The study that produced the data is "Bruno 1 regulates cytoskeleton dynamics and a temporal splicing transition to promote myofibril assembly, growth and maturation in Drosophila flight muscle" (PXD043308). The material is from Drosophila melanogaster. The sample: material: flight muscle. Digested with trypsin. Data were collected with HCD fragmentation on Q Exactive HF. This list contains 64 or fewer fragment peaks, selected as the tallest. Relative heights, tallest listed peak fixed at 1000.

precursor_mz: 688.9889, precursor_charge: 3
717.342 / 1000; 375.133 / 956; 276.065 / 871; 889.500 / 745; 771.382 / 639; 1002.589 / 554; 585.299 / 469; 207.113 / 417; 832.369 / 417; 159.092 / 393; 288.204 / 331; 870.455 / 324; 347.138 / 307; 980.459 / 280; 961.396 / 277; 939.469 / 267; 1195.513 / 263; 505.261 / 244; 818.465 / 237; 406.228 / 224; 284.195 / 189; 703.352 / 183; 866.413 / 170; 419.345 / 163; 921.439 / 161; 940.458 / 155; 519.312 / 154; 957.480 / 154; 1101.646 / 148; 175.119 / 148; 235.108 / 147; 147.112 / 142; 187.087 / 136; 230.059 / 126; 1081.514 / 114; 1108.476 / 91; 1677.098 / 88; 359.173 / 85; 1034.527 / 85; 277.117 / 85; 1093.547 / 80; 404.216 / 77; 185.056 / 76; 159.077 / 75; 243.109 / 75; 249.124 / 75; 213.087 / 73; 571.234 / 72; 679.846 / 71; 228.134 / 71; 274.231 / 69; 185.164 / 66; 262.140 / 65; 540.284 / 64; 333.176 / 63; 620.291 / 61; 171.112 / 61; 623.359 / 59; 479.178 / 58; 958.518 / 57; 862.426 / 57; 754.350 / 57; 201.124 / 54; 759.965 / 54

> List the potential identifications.
KGDNGIWVSFEDPDTAADK
Estimated confidence: confident, 99%

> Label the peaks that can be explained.
147.112 → y1
262.140 → y2
333.176 → y3
404.216 → y4
505.261 → y5
620.291 → y6
717.342 → y7
359.173 → y7^2
832.369 → y8
961.396 → y9
1108.476 → y10
1195.513 → y11
585.299 → b6
771.382 → b7
870.455 → b8
957.480 → b9
754.350 → b7-NH3
939.469 → b9-H2O
940.458 → b9-NH3
479.178 → int SFED
571.234 → int PDTAAD
159.092 → immonium W
Apparently also in the isolation window: C(cam)DVIAEGIISATK [z=2] - b2 276.065, b3 375.133, y4 406.228, y5 519.312, y8 818.465, y9 889.500, y10 1002.589, y11 1101.646